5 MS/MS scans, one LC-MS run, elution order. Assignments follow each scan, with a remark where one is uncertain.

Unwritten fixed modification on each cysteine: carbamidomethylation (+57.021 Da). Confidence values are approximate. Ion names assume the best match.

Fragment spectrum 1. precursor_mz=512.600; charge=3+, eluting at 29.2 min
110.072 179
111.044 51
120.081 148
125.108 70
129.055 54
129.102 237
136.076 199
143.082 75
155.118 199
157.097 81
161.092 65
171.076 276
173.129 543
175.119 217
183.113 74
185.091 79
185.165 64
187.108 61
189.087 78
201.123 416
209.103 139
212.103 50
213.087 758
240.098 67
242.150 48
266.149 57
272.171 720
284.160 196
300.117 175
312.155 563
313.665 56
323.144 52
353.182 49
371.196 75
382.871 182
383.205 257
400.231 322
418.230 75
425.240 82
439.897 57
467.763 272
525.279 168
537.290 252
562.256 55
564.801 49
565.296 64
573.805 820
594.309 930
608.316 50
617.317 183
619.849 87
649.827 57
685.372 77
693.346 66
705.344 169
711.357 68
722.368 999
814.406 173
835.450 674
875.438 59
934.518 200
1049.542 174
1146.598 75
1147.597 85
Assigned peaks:
  110.072 H immonium
  157.097 SP-CO internal
  161.092 ST-CO internal
  171.076 ST-H2O internal
  173.129 a2+
  175.119 y1+
  183.113 b2-H2O+
  185.091 SP internal
  189.087 ST internal
  201.123 b2+
  213.087 PD internal
  242.150 IQ internal
  272.171 y2+
  284.160 b3-H2O+
  300.117 SPD internal
  312.155 PDV internal
  323.144 QGH internal
  371.196 b4-H2O+
  383.205 y3-NH3+
  400.231 y3+
  418.230 y7++
  425.240 PDVI internal
  467.763 y8++
  525.279 y9++
  537.290 y4+
  564.801 y10-H2O++
  565.296 y10-NH3++
  573.805 y10++
  594.309 y5+
  608.316 y11-H2O++
  617.317 y11++
  705.344 y6-NH3+
  711.357 y13++
  722.368 y6+
  835.450 y7+
  934.518 y8+
  1049.542 y9+
  1146.598 y10+
  1147.597 y10+ 13C
Peptide: LSTSPDVIQGHQPR isolated at M+1
ID confidence: high, 90%
Other candidates: none found

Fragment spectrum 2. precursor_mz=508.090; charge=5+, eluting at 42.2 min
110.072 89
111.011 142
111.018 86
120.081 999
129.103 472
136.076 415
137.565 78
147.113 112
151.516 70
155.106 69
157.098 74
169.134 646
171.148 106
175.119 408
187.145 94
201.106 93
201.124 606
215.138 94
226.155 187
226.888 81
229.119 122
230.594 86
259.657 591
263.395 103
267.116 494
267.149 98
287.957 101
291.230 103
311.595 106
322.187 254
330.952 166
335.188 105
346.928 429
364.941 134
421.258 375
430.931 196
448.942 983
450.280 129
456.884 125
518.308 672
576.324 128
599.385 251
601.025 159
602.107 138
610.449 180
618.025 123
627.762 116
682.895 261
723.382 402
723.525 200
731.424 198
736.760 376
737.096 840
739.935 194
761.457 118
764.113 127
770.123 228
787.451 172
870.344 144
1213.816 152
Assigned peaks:
  120.081 F immonium
  175.119 y1+
  201.106 a2+
  259.657 y4++
  322.187 y2+
  421.258 y3+
  518.308 y4+
  682.895 y11++
  736.760 y18+++
  737.096 y18+++ 13C
Peptide: MPVGKREIFITFRVQKSPVFR isolated at M+1
ID confidence: low, 50%
Other candidates: MPVGKREIFITFRVQ(+0.98)KSPVFR (low, 40%)
Deamidation and a 13C precursor both add about 1 Da.

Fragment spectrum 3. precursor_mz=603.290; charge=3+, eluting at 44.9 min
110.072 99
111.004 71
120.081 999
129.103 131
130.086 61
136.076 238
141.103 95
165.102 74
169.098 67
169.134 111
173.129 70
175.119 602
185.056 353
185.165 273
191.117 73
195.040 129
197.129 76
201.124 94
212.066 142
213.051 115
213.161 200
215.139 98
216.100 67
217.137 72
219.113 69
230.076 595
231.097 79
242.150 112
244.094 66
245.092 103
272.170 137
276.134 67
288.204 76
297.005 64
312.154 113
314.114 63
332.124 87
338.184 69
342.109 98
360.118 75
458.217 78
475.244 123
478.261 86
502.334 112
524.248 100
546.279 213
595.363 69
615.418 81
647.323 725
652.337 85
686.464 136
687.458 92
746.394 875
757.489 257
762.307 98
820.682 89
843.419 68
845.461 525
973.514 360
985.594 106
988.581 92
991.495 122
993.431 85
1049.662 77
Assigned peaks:
  110.072 H immonium
  120.081 F immonium
  136.076 Y immonium
  173.129 VT-CO internal
  175.119 y1+
  197.129 TL-H2O internal
  201.124 VT internal
  212.066 b2-H2O+
  213.051 b2-NH3+
  215.139 TL internal
  230.076 b2+
  242.150 LQ internal
  338.184 y2+
  360.118 b3-NH3+
  458.217 y3-NH3+
  475.244 y3+
  478.261 y8-H2O++
  546.279 y4+
  647.323 y5+
  746.394 y6+
  845.461 y7+
  973.514 y8+
Peptide: DNFQ(+0.98)DTLQVVTAHYR
ID confidence: moderate, 65%
Other candidates: DNFQDTLQ(+0.98)VVTAHYR (very low, 25%); DNFQDTLQVVTAHYR isolated at M+1 (very low, 5%)

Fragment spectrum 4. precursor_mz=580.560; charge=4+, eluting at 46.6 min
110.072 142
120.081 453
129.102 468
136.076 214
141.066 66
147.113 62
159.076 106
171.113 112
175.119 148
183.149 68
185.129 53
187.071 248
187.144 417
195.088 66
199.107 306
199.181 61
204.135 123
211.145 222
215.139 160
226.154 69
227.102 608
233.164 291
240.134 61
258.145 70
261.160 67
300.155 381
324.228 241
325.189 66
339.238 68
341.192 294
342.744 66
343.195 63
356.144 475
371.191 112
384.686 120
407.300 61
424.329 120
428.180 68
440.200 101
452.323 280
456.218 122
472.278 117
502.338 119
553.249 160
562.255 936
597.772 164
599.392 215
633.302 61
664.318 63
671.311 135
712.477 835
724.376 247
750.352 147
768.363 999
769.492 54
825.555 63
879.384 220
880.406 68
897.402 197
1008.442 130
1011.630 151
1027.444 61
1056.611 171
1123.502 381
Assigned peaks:
  110.072 H immonium
  120.081 F immonium
  129.102 y1-H2O+
  147.113 y1+
  159.076 GE-CO internal
  171.113 IG internal
  183.149 PL-CO internal
  185.129 LA internal
  187.071 GE internal
  195.088 HG internal
  199.107 PE-CO internal
  204.135 y2+
  211.145 PL internal
  226.154 KP internal
  227.102 PE internal
  233.164 a2+
  261.160 b2+
  300.155 IGE internal
  324.228 PLL internal
  339.238 LKP internal
  341.192 y3+
  356.144 PEE internal
  371.191 GELA internal
  384.686 y7++
  428.180 PSQD internal
  440.200 y8-H2O++
  452.323 LKPL internal
  456.218 y4+
  553.249 y10-H2O++
  562.255 y10++
  597.772 y11++
  599.392 b5+
  671.311 y6+
  712.477 b6+
  750.352 y7-H2O+
  768.363 y7+
  825.555 b7+
  897.402 y8+
  1008.442 y9-H2O+
  1011.630 b9+
  1123.502 y10+
Peptide: FLKPLLIGELAPEEPSQDHGK isolated at M+1
ID confidence: high, 90%
Other candidates: none found

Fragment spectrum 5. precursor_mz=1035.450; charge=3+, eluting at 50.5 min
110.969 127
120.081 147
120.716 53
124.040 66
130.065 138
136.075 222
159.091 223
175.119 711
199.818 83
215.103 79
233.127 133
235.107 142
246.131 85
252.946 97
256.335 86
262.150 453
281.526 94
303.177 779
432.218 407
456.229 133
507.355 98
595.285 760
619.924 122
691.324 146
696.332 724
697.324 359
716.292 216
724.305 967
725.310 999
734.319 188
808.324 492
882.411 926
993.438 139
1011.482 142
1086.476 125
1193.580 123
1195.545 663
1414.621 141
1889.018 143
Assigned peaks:
  136.075 Y immonium
  159.091 W immonium
  175.119 y1+
  215.103 b2+
  303.177 y2+
  432.218 y3+
  595.285 y4+
  696.332 y5+
  882.411 y6+
  993.438 y7-NH3+
  1195.545 y9+
  1414.621 b11+
Peptide: VDWDDRWINDVEDSYGQQWTYEQR isolated at M+1
ID confidence: moderate, 80%
Other candidates: VDWDDRWIN(+0.98)DVEDSYGQQWTYEQR (very low, 10%)

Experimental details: The sample was obtained from Homo sapiens. Digested with trypsin. Spectra were acquired by HCD fragmentation.